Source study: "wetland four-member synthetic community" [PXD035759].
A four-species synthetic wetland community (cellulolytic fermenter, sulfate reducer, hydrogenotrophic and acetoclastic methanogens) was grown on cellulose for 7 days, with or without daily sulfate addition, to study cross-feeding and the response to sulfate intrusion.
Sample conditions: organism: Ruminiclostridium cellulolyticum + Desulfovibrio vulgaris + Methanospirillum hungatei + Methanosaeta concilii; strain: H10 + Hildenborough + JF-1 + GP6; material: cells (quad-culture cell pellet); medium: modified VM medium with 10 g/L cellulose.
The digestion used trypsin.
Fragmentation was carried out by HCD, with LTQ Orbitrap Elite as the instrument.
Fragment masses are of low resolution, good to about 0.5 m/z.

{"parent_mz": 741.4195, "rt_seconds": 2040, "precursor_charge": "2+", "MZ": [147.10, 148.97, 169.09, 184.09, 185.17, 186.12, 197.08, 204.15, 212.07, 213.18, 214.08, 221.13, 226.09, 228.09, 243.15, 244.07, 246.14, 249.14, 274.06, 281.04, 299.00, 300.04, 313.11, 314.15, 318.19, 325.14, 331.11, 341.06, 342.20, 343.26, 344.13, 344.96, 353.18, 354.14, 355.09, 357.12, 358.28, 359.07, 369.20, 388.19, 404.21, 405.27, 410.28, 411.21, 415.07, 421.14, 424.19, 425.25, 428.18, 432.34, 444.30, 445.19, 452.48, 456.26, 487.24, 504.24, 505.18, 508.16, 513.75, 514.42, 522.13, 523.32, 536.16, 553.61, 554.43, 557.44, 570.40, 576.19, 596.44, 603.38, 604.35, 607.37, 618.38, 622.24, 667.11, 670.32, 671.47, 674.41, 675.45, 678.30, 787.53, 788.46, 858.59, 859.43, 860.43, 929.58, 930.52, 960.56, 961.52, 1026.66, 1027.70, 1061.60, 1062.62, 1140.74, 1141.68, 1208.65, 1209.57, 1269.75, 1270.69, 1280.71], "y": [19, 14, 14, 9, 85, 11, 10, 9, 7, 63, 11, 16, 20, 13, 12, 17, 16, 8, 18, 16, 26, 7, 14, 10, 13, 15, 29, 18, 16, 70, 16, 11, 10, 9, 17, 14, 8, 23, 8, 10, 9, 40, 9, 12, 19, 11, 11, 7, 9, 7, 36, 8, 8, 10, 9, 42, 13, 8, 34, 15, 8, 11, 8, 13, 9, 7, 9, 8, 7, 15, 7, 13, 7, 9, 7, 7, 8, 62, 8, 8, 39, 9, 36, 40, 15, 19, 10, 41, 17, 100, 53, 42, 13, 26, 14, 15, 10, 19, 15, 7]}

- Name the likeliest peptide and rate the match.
    VLENPAALAVVSNGK	confident, 99%

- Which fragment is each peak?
  147.10  y1
204.15  y2
318.19  y3
405.27  y4
504.24  y5
603.38  y6
674.41  y7
787.53  y8
858.59  y9
929.58  y10
1026.66  y11
513.75  y11^2
1140.74  y12
1269.75  y13
213.18  b2
456.26  b4
388.19  y4-NH3
607.37  b6-NH3
678.30  b7-NH3
960.56  b10-H2O
185.17  a2
596.44  a6
505.18  y5 isotope
604.35  y6 isotope
675.45  y7 isotope
788.46  y8 isotope
930.52  y10 isotope
961.52  b10-H2O isotope
1027.70  y11 isotope
1141.68  y12 isotope
1270.69  y13 isotope

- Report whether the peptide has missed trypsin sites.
  No missed sites.